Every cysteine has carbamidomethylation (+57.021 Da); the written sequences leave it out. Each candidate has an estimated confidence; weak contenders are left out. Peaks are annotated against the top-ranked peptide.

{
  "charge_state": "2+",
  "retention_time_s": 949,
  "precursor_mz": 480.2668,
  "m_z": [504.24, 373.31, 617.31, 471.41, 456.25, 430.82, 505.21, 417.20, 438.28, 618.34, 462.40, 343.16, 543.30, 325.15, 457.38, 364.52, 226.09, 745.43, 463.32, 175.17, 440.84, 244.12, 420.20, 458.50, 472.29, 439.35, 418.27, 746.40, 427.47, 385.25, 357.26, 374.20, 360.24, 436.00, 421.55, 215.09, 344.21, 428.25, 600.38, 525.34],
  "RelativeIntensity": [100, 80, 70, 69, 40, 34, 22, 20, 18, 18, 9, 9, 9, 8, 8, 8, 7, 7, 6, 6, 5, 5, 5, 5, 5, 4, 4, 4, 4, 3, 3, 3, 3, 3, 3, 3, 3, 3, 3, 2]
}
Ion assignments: 175.17 is y1 +R | 360.24 is y3 +GQ | 417.20 is y4 +G | 504.24 is y5 +S | 617.31 is y6 +L | 745.43 is y7 +K | 373.31 is y7++ | 430.82 is y8++ +D | 215.09 is b2 +VD | 343.16 is b3 +K | 456.25 is b4 +L | 543.30 is b5 +S | 325.15 is b3-H2O | 438.28 is b4-H2O | 525.34 is b5-H2O | 471.41 is p-H2O++ | 418.27 is y4 13C | 457.38 is b4 13C | 505.21 is y5 13C | 618.34 is y6 13C | 746.40 is y7 13C
First choice: VDKLSGGQR (0.99)
Modifications: none
Theoretical neutral mass: 958.5196 Da
Mass error: -0.6 ppm
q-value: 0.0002
Protein: ABC transporter ATP-binding/permease protein Rv1747 (Rv1747, O65934)
Position in protein: 451-459
Taxon: Mycobacterium tuberculosis

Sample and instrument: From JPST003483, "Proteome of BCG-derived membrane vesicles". The analysed material came from Mycobacterium tuberculosis variant bovis BCG. Sample conditions: strain: BCG; material: membrane vesicles; extract: SDS-PAGE in-gel tryptic digest. enzyme=trypsin. Data were collected on LTQ Orbitrap Velos Pro. Fragment tolerance: 0.5 m/z.